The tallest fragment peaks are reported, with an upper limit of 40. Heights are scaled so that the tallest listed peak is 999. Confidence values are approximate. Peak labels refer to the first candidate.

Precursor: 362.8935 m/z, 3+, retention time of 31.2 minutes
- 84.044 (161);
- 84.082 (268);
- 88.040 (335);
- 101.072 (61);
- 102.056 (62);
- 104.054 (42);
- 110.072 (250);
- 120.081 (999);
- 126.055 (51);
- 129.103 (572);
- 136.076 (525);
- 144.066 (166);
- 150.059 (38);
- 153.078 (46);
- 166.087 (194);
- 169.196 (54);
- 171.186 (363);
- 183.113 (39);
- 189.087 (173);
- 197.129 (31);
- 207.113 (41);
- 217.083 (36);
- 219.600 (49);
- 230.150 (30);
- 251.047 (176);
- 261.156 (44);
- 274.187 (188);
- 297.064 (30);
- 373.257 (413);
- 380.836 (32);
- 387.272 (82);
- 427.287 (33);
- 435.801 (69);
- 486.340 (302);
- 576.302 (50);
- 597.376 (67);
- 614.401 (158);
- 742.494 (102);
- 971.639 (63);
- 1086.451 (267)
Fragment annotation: y2 274.187, y3 373.257, y4 486.340, y5 614.401, y6 742.494, y7 2+ 435.801, y8 971.639, b2 217.083, y5-NH3 597.376, y7-NH3 2+ 427.287, a1 88.040, a2 189.087, Imm-Q-NH3 84.044, Imm-K-NH3 84.082, Imm-Q 101.072
Proposed peptides:
* DTKKQIVRV: 99%
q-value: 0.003
From protein: Delta(24)-sterol reductase (DHCR24, Q15392)
Residues: 125-133
Protein's organism: Homo sapiens
Neutral mass: 1085.659 Da
Stretches of unproven order: R8-V9

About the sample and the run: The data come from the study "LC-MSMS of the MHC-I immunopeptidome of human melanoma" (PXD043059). The sample originates from Homo sapiens. Conditions of this sample: extract: MHC class I immunoprecipitated peptides. These are peptides measured without any protease digest. The measurements were made on orbitrap.